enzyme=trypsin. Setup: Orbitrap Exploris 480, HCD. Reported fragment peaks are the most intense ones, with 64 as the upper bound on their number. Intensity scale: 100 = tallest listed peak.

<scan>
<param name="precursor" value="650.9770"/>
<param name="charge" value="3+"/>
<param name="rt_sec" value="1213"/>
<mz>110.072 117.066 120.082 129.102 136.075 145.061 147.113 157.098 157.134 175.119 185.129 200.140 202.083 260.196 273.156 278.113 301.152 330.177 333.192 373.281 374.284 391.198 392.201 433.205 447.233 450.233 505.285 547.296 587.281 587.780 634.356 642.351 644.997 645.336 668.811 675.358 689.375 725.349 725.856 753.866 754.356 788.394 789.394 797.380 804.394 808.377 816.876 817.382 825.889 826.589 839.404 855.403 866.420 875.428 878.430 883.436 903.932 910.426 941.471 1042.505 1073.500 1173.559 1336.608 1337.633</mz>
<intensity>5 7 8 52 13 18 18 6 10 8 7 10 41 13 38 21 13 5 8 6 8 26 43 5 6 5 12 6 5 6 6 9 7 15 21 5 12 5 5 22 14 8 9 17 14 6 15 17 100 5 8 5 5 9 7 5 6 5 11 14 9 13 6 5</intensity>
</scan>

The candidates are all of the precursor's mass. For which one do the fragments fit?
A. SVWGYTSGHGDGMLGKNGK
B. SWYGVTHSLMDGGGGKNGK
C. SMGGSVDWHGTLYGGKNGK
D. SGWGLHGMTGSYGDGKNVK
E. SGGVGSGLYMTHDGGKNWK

The answer is E, SGGVGSGLYMTHDGGKNWK. Ion types: b and y; matched: 2 for A, 4 for B, 2 for C, 3 for D and 20 for E.

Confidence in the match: secure
Peak labels: 147.113 y_1, 333.192 y_2, 447.233 y_3, 689.375 y_6, 804.394 y_7, 941.471 y_8, 1042.505 y_9, 1173.559 y_10, 587.281 y_10^2, 1336.608 y_11, 668.811 y_11^2, 725.349 y_12^2, 753.866 y_13^2, 797.380 y_14^2, 825.889 y_15^2, 875.428 y_16^2, 903.932 y_17^2, 145.061 b_2, 202.083 b_3, 301.152 b_4, 129.102 y_1-H2O, 816.876 y_15-H2O^2, 817.382 y_15-NH3^2, 866.420 y_16-H2O^2, 117.066 a_2, 273.156 a_4, 157.098 internal-GV, 110.072 H immonium, 136.075 Y immonium, 587.780 y_10^2 isotope, 725.856 y_12^2 isotope